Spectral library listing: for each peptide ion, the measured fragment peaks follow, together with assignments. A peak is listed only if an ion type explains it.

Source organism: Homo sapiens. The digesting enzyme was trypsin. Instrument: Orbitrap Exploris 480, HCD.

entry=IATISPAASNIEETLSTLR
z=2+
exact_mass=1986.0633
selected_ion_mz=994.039
141.103 | 2 (int(PA-CO))
157.134 | 5 (a2)
158.093 | 2 (y1-NH3)
169.097 | 3 (int(PA))
173.092 | 3 (int(AT))
173.129 | 2 (int(IS-CO))
175.119 | 5 (y1)
185.092 | 1 (int(SP))
185.129 | 10 (b2)
187.145 | 5 (int(TI-CO))
201.124 | 5 (int(IS))
215.140 | 4 (int(TI))
228.134 | 3 (int(NI))
240.135 | 4 (int(PAA))
256.130 | 3 (int(SPA))
268.166 | 19 (b3-H2O)
284.160 | 3 (int(TIS-H2O))
286.176 | 18 (b3)
288.204 | 3 (y2)
302.171 | 6 (int(TIS))
327.167 | 4 (int(SPAA))
371.266 | 3 (a4)
373.209 | 6 (int(ATIS))
381.250 | 5 (b4-H2O)
399.259 | 2 (b4)
468.282 | 6 (b5-H2O)
476.283 | 4 (y4)
486.293 | 3 (b5)
554.293 | 2 (int(PAASNI))
589.368 | 2 (y5)
690.417 | 5 (y6)
742.387 | 2 (y14-H2O++)
742.890 | 2 (y14-NH3++)
751.397 | 16 (y14++)
794.913 | 5 (y15++)
819.458 | 7 (y7)
948.501 | 16 (y8)
1061.585 | 8 (y9)
1175.629 | 11 (y10)
1262.659 | 23 (y11)
1333.697 | 16 (y12)
1404.734 | 10 (y13)
1483.776 | 3 (y14-H2O)
1484.768 | 4 (y14-NH3)
1501.786 | 100 (y14)
1570.814 | 3 (y15-H2O)
1571.806 | 3 (y15-NH3)
1588.818 | 51 (y15)
1701.904 | 5 (y16)
1802.941 | 1 (y17)
$$$$
Probability correct: 99%

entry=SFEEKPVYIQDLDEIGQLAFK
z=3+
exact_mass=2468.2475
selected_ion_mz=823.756
120.081 | 55 (immonium F)
129.103 | 75 (y1-H2O)
130.087 | 26 (y1-NH3)
136.076 | 67 (immonium Y)
147.113 | 49 (y1)
183.113 | 19 (y3++)
207.113 | 100 (a2)
235.108 | 36 (b2)
277.155 | 13 (y2-NH3)
294.182 | 36 (y2)
299.172 | 17 (int(IGQ))
344.146 | 9 (int(DLD))
357.177 | 24 (int(IQD))
360.192 | 20 (int(PVY))
364.151 | 9 (b3)
365.219 | 31 (y3)
472.205 | 9 (int(QDLD))
473.277 | 9 (int(PVYI))
478.303 | 25 (y4)
488.289 | 9 (int(KPVY))
493.194 | 14 (b4)
589.337 | 8 (y5-NH3)
621.288 | 12 (b5)
663.383 | 89 (y6)
716.366 | 14 (b12-H2O++)
776.468 | 35 (y7)
817.411 | 36 (b7)
905.512 | 33 (y8)
980.473 | 61 (b8)
1020.537 | 71 (y9)
1076.539 | 15 (b9-NH3)
1093.558 | 45 (b9)
1133.625 | 21 (y10)
1221.622 | 8 (b10)
1248.649 | 35 (y11)
1336.640 | 20 (b11)
1359.690 | 14 (y12-NH3)
1376.711 | 14 (y12)
$$$$
Probability correct: 99%

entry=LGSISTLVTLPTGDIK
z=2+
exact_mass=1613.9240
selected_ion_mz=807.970
129.103 | 8 (y1-H2O)
130.086 | 5 (y1-NH3)
143.118 | 3 (a2)
147.113 | 8 (y1)
171.113 | 14 (b2)
173.129 | 14 (int(SI-CO))
183.113 | 3 (int(SI-H2O))
183.150 | 7 (int(LP-CO))
185.165 | 5 (int(LV-CO))
187.144 | 3 (int(TL-CO))
197.129 | 3 (int(TL-H2O))
201.124 | 8 (int(SI))
211.145 | 3 (int(LP))
213.160 | 4 (int(LV))
215.139 | 4 (int(TL))
230.151 | 4 (a3)
240.135 | 26 (b3-H2O)
258.145 | 33 (b3)
260.197 | 9 (y2)
284.161 | 10 (int(IST-H2O))
296.197 | 3 (int(TLV-H2O))
302.172 | 5 (int(IST))
314.207 | 3 (int(TLV))
343.234 | 16 (a4)
345.177 | 6 (int(GSIS))
353.219 | 11 (b4-H2O)
371.157 | 19 (int(PTGD))
371.229 | 5 (b4)
401.240 | 3 (int(STLV))
432.246 | 5 (y4)
440.250 | 5 (b5-H2O)
458.260 | 2 (b5)
484.240 | 11 (int(PTGDI))
533.294 | 3 (y5)
541.298 | 10 (b6-H2O)
559.310 | 4 (b6)
612.333 | 7 (y6-H2O)
630.346 | 100 (y6)
654.384 | 5 (b7-H2O)
672.392 | 3 (b7)
743.430 | 25 (y7)
844.478 | 66 (y8)
854.501 | 4 (b9-H2O)
943.546 | 67 (y9)
1056.630 | 29 (y10)
1157.678 | 25 (y11)
1226.701 | 4 (y12-H2O)
1244.710 | 50 (y12)
$$$$
Probability correct: 99%